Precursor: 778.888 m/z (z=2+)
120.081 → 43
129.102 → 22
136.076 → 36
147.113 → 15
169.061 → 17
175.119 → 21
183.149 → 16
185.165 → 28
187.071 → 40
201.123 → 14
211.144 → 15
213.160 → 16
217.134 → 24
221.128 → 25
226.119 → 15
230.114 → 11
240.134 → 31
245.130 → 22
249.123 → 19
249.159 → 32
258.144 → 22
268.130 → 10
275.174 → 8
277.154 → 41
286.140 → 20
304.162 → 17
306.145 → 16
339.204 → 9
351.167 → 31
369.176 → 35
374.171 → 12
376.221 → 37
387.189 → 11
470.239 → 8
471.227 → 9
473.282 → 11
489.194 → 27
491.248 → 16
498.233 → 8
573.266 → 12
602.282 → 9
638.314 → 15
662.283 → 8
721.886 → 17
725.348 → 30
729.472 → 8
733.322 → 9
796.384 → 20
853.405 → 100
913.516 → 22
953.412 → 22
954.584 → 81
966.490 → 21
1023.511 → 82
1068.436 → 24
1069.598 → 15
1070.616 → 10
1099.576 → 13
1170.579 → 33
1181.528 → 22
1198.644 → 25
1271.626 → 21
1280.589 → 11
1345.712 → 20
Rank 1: EGVTFGIGASFDTQK - firm, 99%
PTMs: none
Order taken from the database: E1-G2
Peak annotations: y_1+ at 147.11; y_2+ at 275.17; y_3+ at 376.22; y_4+ at 491.25; y_5+ at 638.31; y_6+ at 725.35; y_7+ at 796.38; y_8+ at 853.41; y_9+ at 966.49; y_10+ at 1023.51; y_11+ at 1170.58; y_12+ at 1271.63; b_2+ at 187.07; b_3+ at 286.14; b_4+ at 387.19; y_1-H2O+ at 129.10; b_2-H2O+ at 169.06; b_3-H2O+ at 268.13; b_4-H2O+ at 369.18; b_6-H2O+ at 573.27; a_3+ at 258.14; int(VT) at 201.12; int(TF-CO) at 221.13; int(TQ) at 230.11; int(TF) at 249.12; int(TFG) at 306.15; imm F at 120.08

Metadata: Derived from Sporothrix sp. Cleaved with trypsin. Setup: Orbitrap Exploris 480, HCD.